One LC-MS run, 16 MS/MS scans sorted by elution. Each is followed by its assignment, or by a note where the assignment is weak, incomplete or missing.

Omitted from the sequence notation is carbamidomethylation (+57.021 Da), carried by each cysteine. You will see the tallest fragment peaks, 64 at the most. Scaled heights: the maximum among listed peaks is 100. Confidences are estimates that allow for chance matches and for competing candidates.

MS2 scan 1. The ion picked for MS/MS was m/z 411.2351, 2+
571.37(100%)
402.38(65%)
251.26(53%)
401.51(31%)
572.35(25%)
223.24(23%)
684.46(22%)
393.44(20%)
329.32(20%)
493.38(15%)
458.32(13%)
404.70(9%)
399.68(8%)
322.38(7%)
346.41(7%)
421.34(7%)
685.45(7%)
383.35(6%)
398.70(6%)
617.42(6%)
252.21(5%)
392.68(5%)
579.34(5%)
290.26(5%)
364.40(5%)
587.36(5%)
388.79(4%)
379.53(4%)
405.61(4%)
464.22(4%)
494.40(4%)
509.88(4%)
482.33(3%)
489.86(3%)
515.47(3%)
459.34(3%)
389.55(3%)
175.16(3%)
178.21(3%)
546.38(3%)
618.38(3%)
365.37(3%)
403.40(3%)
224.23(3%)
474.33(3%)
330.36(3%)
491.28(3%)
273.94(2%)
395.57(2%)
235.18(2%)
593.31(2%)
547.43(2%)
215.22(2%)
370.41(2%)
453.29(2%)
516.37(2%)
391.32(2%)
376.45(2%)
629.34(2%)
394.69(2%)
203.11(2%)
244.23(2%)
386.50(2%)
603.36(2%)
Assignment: HLLEPGR
Match probability: 98%
Modifications: none
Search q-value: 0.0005
Peaks accounted for: 175.16 -> y1, 215.22 -> y2-NH3, 223.24 -> a2, 251.26 -> b2, 329.32 -> y3, 346.41 -> b3-H2O, 364.40 -> b3, 402.38 -> prec-H2O++, 458.32 -> y4, 459.34 -> y4 13C, 493.38 -> b4, 494.40 -> b4 13C, 571.37 -> y5, 572.35 -> y5 13C, 684.46 -> y6, 685.45 -> y6 13C

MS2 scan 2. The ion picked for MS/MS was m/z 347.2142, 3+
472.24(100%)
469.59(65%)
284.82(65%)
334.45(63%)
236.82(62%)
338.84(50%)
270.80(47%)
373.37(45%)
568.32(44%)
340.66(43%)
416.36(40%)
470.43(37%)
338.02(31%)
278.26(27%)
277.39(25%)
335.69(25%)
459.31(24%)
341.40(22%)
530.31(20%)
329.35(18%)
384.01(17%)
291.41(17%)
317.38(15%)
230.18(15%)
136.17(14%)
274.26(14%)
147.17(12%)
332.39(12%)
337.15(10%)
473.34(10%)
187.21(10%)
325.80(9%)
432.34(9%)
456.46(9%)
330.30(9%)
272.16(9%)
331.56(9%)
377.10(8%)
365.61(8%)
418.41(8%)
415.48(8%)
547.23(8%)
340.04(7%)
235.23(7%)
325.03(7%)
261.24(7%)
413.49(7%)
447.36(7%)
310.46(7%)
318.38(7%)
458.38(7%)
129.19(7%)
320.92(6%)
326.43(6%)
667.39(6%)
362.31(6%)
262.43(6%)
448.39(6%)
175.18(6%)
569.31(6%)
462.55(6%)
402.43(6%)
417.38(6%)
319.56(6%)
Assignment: KQDPVVVVR
Match probability: 99%
Modifications: none
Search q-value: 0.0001
Peaks accounted for: 175.18 -> y1, 235.23 -> b4++, 236.82 -> y4++, 274.26 -> y2, 284.82 -> b5++, 334.45 -> b6++, 341.40 -> prec-H2O+++, 373.37 -> y3, 384.01 -> b7++, 456.46 -> y8++, 472.24 -> y4, 473.34 -> y4 13C, 568.32 -> b5, 569.31 -> b5 13C, 667.39 -> b6

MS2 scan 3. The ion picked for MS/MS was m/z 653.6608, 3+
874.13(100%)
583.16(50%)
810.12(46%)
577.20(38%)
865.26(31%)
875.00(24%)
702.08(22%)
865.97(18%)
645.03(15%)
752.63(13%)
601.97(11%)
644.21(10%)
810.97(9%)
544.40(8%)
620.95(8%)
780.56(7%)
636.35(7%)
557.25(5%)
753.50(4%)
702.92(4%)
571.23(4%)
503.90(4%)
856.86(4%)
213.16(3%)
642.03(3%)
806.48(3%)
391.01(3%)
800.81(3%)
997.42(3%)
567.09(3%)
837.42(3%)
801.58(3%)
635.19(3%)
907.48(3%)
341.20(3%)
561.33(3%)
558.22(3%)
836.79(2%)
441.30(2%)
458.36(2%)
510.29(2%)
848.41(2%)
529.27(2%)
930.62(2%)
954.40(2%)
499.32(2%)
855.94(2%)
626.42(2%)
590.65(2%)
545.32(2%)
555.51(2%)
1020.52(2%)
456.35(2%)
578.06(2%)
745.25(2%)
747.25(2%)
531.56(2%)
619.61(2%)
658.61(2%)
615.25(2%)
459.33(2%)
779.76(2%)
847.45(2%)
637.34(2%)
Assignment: VIQDTSIDPVESERNEK
Match probability: 99%
Modifications: none
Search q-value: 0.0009
Peaks accounted for: 213.16 -> b2, 341.20 -> b3, 544.40 -> y9++, 557.25 -> b5, 583.16 -> y15+++, 601.97 -> y10++, 644.21 -> b6, 702.08 -> y12++, 752.63 -> y13++, 810.12 -> y14++, 874.13 -> y15++, 930.62 -> y16++

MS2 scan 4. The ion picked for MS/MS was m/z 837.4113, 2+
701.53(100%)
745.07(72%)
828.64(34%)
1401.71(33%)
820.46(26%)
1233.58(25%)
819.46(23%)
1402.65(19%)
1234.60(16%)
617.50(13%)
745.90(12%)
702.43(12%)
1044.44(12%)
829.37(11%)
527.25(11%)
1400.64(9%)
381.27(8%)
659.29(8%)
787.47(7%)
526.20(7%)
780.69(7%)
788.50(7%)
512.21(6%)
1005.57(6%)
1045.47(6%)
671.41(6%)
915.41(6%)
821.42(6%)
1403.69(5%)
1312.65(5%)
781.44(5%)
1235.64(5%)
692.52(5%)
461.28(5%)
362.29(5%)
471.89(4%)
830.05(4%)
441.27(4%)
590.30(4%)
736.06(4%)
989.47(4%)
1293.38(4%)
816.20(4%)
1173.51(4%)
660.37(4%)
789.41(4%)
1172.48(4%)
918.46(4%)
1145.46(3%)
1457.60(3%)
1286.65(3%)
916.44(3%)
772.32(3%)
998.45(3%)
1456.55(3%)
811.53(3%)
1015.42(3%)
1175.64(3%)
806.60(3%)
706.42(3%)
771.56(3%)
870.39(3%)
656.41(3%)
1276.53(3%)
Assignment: NASPAPFAEQAEVTNK
Match probability: 99%
Modifications: none
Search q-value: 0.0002
Peaks accounted for: 362.29 -> y3, 441.27 -> b5, 461.28 -> y4, 590.30 -> y5, 617.50 -> y11++, 701.53 -> y13++, 745.07 -> y14++, 772.32 -> y7-NH3, 828.64 -> prec-H2O++, 829.37 -> prec-NH3++, 918.46 -> y8, 989.47 -> y9, 1233.58 -> y11, 1234.60 -> y11 13C, 1286.65 -> y12-H2O, 1312.65 -> b13, 1401.71 -> y13, 1402.65 -> y13 13C

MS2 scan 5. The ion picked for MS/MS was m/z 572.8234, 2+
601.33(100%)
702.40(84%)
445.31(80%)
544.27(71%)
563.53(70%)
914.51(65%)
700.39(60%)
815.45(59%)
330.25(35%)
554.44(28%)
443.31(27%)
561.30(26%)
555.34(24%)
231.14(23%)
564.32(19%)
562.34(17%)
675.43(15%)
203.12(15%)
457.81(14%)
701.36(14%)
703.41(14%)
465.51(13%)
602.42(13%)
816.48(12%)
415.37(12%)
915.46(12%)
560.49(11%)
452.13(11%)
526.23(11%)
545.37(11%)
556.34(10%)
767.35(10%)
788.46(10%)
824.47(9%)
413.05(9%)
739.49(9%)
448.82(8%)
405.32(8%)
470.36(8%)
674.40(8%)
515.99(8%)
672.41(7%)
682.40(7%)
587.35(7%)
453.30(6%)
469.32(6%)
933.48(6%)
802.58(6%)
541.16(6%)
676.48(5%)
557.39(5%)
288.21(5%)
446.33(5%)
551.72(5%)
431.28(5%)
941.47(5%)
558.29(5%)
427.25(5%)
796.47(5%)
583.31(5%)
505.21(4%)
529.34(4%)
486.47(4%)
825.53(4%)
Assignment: MVVITGVPGSGK
Match probability: 99%
Modifications: none
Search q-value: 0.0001
Peaks accounted for: 203.12 -> a2, 231.14 -> b2, 330.25 -> b3, 415.37 -> a4, 427.25 -> y5-H2O, 443.31 -> b4, 445.31 -> y5, 446.33 -> y5 13C, 457.81 -> y10++, 526.23 -> b5-H2O or y6-H2O, 544.27 -> y6 or b5, 563.53 -> prec-H2O++, 601.33 -> y7, 602.42 -> y7 13C, 672.41 -> a7, 682.40 -> b7-H2O, 700.39 -> b7, 701.36 -> b7 13C, 702.40 -> y8, 703.41 -> y8 13C, 815.45 -> y9, 816.48 -> y9 13C, 914.51 -> y10, 915.46 -> y10 13C, 941.47 -> b10

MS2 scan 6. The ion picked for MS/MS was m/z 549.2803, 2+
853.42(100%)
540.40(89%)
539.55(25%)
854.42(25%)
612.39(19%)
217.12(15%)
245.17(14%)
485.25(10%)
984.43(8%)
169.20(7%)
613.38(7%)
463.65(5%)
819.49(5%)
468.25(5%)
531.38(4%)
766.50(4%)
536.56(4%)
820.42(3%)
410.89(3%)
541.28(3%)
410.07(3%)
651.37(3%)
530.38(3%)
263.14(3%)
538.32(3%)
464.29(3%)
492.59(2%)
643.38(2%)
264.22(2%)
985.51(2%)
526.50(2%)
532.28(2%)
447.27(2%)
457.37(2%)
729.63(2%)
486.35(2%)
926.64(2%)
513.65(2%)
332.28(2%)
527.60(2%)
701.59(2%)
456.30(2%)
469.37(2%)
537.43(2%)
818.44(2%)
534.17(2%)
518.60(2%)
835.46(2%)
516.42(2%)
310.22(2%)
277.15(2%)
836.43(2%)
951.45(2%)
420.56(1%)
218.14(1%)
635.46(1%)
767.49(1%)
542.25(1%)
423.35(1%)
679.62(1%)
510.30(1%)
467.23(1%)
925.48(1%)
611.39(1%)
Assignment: IMSDIDLYK
Match probability: 99%
Modifications: none
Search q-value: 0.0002
Source protein: Uncharacterized protein (A0A8W8IGH8)
Peaks accounted for: 217.12 -> a2, 245.17 -> b2, 447.27 -> b4, 538.32 -> y4, 540.40 -> prec-H2O++, 651.37 -> y5, 766.50 -> y6, 767.49 -> y6 13C, 853.42 -> y7, 854.42 -> y7 13C, 984.43 -> y8, 985.51 -> y8 13C

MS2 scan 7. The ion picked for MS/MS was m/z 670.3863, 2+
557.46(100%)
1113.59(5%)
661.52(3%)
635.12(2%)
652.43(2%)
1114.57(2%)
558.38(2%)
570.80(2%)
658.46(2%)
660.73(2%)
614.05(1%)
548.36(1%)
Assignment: ILPGCTEPLLVK
Match probability: 60%
Peaks accounted for: 557.46 -> y10++, 661.52 -> prec-H2O++, 1113.59 -> y10, 1114.57 -> y10 13C

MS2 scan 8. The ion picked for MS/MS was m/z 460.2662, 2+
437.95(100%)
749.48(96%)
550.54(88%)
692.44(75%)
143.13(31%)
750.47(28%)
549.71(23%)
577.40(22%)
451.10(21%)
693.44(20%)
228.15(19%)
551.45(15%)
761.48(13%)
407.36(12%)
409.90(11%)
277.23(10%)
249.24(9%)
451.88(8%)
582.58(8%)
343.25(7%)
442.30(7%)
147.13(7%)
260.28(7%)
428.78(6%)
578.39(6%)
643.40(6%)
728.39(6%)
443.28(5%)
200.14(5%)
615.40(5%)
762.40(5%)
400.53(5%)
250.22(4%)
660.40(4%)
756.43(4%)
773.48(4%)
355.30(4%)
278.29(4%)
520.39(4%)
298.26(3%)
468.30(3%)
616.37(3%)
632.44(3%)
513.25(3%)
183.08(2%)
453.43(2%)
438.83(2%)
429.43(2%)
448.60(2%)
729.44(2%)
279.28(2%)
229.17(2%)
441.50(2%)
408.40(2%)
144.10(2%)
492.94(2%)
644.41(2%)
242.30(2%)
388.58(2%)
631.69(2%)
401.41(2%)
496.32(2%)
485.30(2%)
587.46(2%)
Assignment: EVNGIFIK
Match probability: 90%
Modifications: none
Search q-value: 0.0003
Source protein: PDZ domain-containing protein (A0A8W8KSH7)
Peaks accounted for: 147.13 -> y1, 242.30 -> y2-H2O, 260.28 -> y2, 343.25 -> b3, 407.36 -> y3, 408.40 -> y3 13C, 451.10 -> prec-H2O++, 496.32 -> b5-NH3, 513.25 -> b5, 520.39 -> y4, 577.40 -> y5, 578.39 -> y5 13C, 632.44 -> a6, 643.40 -> b6-NH3, 644.41 -> b6-NH3 13C, 660.40 -> b6, 756.43 -> b7-NH3

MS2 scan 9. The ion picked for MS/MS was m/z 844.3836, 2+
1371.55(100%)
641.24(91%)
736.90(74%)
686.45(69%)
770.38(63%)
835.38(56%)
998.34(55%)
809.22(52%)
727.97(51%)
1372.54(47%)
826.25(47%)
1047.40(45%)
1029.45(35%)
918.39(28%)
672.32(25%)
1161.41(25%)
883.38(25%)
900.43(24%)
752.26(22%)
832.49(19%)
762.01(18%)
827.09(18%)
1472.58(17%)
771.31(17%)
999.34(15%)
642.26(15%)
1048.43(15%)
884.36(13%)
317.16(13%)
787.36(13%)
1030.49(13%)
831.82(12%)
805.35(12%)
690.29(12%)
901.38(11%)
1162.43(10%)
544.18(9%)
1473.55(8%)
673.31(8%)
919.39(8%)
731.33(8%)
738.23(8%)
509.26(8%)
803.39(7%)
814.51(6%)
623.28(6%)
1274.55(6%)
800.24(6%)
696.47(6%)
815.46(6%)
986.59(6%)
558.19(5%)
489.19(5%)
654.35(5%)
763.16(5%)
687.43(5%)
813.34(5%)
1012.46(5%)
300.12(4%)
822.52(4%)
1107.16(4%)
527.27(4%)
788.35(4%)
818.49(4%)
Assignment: SQTPLYDIEPHQME
Match probability: 99%
Modifications: none
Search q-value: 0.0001
Peaks accounted for: 300.12 -> b3-NH3, 317.16 -> b3, 509.26 -> b5-H2O, 527.27 -> b5, 544.18 -> y4, 623.28 -> y5-H2O, 641.24 -> y5, 642.26 -> y5 13C, 672.32 -> b6-H2O, 686.45 -> y11++, 690.29 -> b6, 727.97 -> y12-H2O++, 736.90 -> y12++, 752.26 -> y6-H2O, 770.38 -> y6, 771.31 -> y6 13C, 787.36 -> b7-H2O, 805.35 -> b7, 835.38 -> prec-H2O++, 883.38 -> y7, 884.36 -> y7 13C, 900.43 -> b8-H2O, 918.39 -> b8, 919.39 -> b8 13C, 998.34 -> y8, 999.34 -> y8 13C, 1029.45 -> b9-H2O, 1030.49 -> b9-H2O 13C, 1047.40 -> b9, 1048.43 -> b9 13C, 1161.41 -> y9, 1162.43 -> y9 13C, 1274.55 -> y10, 1371.55 -> y11, 1372.54 -> y11 13C, 1472.58 -> y12, 1473.55 -> y12 13C

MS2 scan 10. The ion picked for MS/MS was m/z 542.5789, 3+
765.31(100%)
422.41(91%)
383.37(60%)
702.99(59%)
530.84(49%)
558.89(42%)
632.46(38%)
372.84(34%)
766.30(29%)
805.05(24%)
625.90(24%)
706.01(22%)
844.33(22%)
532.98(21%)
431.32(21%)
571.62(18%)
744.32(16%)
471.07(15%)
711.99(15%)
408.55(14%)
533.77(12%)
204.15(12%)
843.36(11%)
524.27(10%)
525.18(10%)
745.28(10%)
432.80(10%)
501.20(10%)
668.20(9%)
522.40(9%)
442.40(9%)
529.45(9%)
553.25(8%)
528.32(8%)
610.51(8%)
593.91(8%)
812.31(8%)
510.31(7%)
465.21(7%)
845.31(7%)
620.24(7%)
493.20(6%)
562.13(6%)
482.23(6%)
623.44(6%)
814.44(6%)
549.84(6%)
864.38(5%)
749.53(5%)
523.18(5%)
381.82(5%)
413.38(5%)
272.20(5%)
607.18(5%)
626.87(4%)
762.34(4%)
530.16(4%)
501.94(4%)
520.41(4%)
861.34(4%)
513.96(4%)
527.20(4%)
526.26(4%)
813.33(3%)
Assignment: QSFFDHVPDAYDGK
Match probability: 99%
Modifications: none
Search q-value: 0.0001
Peaks accounted for: 204.15 -> y2, 383.37 -> y7++, 431.32 -> b7++, 432.80 -> y8++, 482.23 -> y4, 501.20 -> y9++, 510.31 -> b4, 528.32 -> b9-H2O++, 553.25 -> y5, 558.89 -> y10++, 607.18 -> b5-H2O, 632.46 -> y11++, 668.20 -> y6, 702.99 -> b12-H2O++, 706.01 -> y12++, 711.99 -> b12++, 744.32 -> b6-H2O, 745.28 -> b6-H2O 13C, 749.53 -> y13++, 762.34 -> b6, 765.31 -> y7, 766.30 -> y7 13C, 843.36 -> b7-H2O, 861.34 -> b7, 864.38 -> y8

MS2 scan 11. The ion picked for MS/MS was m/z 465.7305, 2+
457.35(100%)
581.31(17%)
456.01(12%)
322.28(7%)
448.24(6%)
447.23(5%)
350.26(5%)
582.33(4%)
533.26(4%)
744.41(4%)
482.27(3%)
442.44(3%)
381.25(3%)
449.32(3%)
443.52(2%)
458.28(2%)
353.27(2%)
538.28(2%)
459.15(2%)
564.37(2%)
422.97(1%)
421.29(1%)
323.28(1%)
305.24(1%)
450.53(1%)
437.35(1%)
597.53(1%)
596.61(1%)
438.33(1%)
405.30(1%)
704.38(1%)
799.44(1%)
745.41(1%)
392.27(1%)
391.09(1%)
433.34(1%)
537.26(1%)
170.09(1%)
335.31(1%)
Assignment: WYVFGMK
Match probability: 98%
Modifications: none
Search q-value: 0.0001
Peaks accounted for: 322.28 -> a2, 350.26 -> b2, 482.27 -> y4, 581.31 -> y5, 582.33 -> y5 13C, 744.41 -> y6, 745.41 -> y6 13C

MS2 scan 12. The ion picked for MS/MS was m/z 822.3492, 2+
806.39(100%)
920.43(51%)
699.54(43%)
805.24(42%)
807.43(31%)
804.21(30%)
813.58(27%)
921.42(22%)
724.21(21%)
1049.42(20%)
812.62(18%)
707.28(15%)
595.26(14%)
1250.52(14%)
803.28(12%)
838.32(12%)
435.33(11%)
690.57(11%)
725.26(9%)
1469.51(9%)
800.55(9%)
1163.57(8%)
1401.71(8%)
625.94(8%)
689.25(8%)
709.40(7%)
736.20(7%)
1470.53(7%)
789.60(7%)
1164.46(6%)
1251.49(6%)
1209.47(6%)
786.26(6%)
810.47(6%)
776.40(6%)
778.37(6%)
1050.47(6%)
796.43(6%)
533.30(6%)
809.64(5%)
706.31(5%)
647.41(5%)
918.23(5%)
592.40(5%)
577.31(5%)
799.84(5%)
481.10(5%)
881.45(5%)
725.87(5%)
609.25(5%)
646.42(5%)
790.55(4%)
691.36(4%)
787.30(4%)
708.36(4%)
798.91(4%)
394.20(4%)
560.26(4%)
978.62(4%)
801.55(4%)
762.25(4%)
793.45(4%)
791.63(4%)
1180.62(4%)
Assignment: DMFSNENPNCFLR
Match probability: 99%
Modifications: only the fixed ones
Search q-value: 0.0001
Peaks accounted for: 394.20 -> b3, 435.33 -> y3, 481.10 -> b4, 595.26 -> y4 or b5, 625.94 -> y10++, 690.57 -> y11-H2O++, 699.54 -> y11++, 706.31 -> b6-H2O, 707.28 -> b6-NH3, 708.36 -> b6-NH3 13C, 709.40 -> y5, 724.21 -> b6, 725.26 -> b6 13C, 806.39 -> y6, 807.43 -> y6 13C, 813.58 -> prec-H2O++, 838.32 -> b7, 918.23 -> b8-NH3, 920.43 -> y7, 921.42 -> y7 13C, 1049.42 -> b9 or y8, 1163.57 -> y9, 1164.46 -> y9 13C, 1209.47 -> b10, 1250.52 -> y10, 1251.49 -> y10 13C, 1469.51 -> b12, 1470.53 -> b12 13C

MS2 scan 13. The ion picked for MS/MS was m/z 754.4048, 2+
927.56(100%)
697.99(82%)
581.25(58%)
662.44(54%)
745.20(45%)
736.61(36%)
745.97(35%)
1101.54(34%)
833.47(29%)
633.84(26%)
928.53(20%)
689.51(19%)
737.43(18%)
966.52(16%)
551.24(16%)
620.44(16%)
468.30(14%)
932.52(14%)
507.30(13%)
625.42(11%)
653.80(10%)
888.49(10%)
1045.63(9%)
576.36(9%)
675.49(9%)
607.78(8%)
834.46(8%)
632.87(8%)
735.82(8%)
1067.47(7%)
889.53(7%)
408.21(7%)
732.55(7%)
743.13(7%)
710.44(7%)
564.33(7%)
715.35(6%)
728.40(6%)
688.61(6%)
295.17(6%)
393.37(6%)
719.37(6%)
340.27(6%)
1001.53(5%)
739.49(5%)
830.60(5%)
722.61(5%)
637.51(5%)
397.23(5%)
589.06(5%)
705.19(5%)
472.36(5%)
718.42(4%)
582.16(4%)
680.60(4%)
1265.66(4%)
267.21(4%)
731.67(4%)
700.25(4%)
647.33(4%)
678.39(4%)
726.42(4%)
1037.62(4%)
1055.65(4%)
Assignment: [+42.0106]-AAGPNQPPILNFAR
Match probability: 99%
Modifications: acetylation on the N-terminus
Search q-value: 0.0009
Source protein: Deoxyuridine 5'-triphosphate nucleotidohydrolase (A0A8W8LXZ9)
Peaks accounted for: 393.37 -> y3, 507.30 -> y4, 564.33 -> b6-NH3, 581.25 -> b6, 582.16 -> b6 13C, 620.44 -> y5, 633.84 -> y11++, 662.44 -> y12++, 678.39 -> b7, 697.99 -> y13++, 715.35 -> y6-H2O, 745.20 -> prec-H2O++, 830.60 -> y7, 888.49 -> b9, 889.53 -> b9 13C, 927.56 -> y8, 928.53 -> y8 13C, 1001.53 -> b10, 1037.62 -> y9-H2O, 1055.65 -> y9

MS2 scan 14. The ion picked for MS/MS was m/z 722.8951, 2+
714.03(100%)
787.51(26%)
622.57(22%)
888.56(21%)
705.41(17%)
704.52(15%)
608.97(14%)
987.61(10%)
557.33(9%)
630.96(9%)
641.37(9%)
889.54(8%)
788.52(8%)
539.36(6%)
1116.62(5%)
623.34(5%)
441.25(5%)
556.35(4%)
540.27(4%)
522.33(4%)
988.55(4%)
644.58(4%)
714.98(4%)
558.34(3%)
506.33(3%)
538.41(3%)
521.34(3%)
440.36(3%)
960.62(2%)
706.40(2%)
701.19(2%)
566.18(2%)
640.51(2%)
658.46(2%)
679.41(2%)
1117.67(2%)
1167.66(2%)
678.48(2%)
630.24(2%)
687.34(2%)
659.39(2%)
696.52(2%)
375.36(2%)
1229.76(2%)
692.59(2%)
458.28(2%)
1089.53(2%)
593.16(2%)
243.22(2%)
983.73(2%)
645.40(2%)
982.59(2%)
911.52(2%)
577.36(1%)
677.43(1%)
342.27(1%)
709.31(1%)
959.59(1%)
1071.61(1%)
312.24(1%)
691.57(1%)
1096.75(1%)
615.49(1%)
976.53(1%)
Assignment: QSLEVTPLAMLSR
Match probability: 99%
Modifications: none
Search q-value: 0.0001
Peaks accounted for: 440.36 -> b4-H2O, 441.25 -> b4-NH3, 506.33 -> y4, 539.36 -> b5-H2O, 557.33 -> b5, 558.34 -> b5 13C, 577.36 -> y5, 640.51 -> b6-H2O, 641.37 -> b6-NH3, 658.46 -> b6, 714.03 -> prec-H2O++, 787.51 -> y7, 788.52 -> y7 13C, 888.56 -> y8, 889.54 -> y8 13C, 987.61 -> y9, 988.55 -> y9 13C, 1116.62 -> y10, 1117.67 -> y10 13C

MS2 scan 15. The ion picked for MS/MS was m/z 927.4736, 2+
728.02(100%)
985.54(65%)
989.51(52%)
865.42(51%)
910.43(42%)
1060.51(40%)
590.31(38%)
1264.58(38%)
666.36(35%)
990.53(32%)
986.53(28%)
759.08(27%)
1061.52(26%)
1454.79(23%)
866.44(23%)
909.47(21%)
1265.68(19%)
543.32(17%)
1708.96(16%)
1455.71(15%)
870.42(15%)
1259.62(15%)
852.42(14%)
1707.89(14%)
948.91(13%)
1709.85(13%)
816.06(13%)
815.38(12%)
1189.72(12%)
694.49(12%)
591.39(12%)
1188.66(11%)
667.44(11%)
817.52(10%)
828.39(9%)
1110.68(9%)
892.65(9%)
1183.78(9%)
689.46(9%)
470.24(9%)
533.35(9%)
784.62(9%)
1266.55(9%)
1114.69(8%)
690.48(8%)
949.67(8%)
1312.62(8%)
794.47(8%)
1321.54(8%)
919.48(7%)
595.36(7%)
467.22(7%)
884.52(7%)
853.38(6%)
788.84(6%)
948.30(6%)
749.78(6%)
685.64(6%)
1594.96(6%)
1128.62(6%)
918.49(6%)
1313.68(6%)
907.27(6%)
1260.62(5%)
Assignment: [-17.0265]-QILEQAQAGDQVGCLIK
Match probability: 99%
Modifications: cyclisation to pyroglutamate on the N-terminus
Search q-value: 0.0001
Peaks accounted for: 467.22 -> b4, 533.35 -> y4, 590.31 -> y5, 591.39 -> y5 13C, 595.36 -> b5, 666.36 -> b6, 667.44 -> b6 13C, 689.46 -> y6, 694.49 -> y13++, 749.78 -> y14-H2O++, 759.08 -> y14++, 794.47 -> b7, 815.38 -> y15++, 817.52 -> y7, 865.42 -> b8, 866.44 -> b8 13C, 918.49 -> prec-H2O++, 989.51 -> y9, 990.53 -> y9 13C, 1060.51 -> y10, 1061.52 -> y10 13C, 1188.66 -> y11, 1259.62 -> y12, 1260.62 -> y12 13C, 1264.58 -> b12, 1265.68 -> b12 13C, 1321.54 -> b13, 1707.89 -> b16, 1708.96 -> b16 13C

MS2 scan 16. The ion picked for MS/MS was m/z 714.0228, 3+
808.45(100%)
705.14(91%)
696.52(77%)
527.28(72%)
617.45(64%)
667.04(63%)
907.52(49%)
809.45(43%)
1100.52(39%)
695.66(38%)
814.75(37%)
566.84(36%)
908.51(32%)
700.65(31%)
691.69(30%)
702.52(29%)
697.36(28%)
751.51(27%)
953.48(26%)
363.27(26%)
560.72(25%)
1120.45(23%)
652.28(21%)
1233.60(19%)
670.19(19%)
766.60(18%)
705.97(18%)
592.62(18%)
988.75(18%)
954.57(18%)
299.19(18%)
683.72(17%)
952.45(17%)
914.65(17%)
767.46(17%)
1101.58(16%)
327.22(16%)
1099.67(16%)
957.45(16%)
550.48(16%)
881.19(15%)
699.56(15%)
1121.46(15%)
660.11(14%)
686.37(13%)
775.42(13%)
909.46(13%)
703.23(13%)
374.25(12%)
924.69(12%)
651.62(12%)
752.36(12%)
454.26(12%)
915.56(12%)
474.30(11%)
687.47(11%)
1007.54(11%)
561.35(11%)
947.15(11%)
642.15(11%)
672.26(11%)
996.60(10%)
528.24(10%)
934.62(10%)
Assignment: LNVYCDNQLIVGCPISFK
Match probability: 90%
Modifications: only the fixed ones
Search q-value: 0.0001
Peaks accounted for: 299.19 -> a3, 327.22 -> b3, 363.27 -> y3-H2O, 454.26 -> y8++, 560.72 -> b9++, 617.45 -> b10++, 667.04 -> b11++, 686.37 -> b12-H2O++, 695.66 -> b12++, 751.51 -> y6, 752.36 -> y6 13C, 766.60 -> b13-H2O++, 775.42 -> b13++, 808.45 -> y7, 809.45 -> y7 13C, 907.52 -> y8, 908.51 -> y8 13C, 988.75 -> b17-H2O++, 1007.54 -> b8, 1120.45 -> b9, 1121.46 -> b9 13C, 1233.60 -> b10

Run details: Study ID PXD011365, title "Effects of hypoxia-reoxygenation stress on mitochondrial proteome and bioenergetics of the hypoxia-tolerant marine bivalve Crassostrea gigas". Sample species: Magallana gigas. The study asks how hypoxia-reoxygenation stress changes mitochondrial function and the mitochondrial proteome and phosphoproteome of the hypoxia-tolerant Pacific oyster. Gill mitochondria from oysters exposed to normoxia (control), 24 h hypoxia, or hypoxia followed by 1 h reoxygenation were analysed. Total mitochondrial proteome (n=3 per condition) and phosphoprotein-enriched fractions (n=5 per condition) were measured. Sample details: material: gill mitochondria; extract: phosphoprotein-enriched mitochondrial proteins. Proteolysis: trypsin. Tandem mass spectra were obtained by CID. Expect fragment mass errors of up to 0.5 m/z.